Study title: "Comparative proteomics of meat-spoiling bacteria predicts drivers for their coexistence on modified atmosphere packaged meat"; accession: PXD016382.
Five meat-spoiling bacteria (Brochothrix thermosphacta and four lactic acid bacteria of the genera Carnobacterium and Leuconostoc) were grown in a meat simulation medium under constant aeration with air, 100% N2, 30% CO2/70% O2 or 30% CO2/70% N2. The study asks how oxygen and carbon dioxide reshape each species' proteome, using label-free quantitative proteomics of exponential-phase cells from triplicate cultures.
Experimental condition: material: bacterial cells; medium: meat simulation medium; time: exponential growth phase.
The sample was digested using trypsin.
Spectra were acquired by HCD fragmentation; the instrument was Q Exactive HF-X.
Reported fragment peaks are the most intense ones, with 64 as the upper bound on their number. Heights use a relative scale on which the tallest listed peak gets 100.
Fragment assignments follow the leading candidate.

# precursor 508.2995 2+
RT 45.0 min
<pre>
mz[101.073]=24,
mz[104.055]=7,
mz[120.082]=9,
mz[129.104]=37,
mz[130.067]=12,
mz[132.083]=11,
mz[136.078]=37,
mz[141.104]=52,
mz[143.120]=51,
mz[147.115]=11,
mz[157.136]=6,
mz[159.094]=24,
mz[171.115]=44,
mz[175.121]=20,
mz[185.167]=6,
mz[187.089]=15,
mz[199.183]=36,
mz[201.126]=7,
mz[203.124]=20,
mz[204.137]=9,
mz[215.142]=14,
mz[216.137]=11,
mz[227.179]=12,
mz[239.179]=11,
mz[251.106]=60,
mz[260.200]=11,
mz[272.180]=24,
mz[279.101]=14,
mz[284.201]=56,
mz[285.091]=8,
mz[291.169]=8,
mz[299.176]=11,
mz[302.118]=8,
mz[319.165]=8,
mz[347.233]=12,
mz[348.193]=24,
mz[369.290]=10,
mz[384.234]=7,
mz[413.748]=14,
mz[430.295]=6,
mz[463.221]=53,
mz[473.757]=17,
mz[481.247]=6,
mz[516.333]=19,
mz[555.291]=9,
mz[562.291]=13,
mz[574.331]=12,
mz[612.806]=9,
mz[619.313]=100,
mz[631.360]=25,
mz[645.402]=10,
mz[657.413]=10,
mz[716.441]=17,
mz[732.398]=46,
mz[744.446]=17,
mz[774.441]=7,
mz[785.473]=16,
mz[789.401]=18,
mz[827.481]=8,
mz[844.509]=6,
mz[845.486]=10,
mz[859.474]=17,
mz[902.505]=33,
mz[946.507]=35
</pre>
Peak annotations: 147.115 y1 +K; 204.137 y2 +G; 291.169 y3 +S; 348.193 y4 +G; 463.221 y5 +N[+0.9840]; 562.291 y6 +V; 619.313 y7 +G; 732.398 y8 +I; 845.486 y9 +L; 902.505 y10 +G; 171.115 b2 +IG; 284.201 b3 +L; 129.104 y1-H2O; 827.481 y9-H2O; 143.120 a2
Possible peptides:
- IGLIGVN[+0.9840]GSGK | 0.99
Formula: C44H78N12O15; Mass error: +13.3 ppm; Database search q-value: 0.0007; Precursor neutral mass: 1014.584 Da; Order not shown by the fragments: none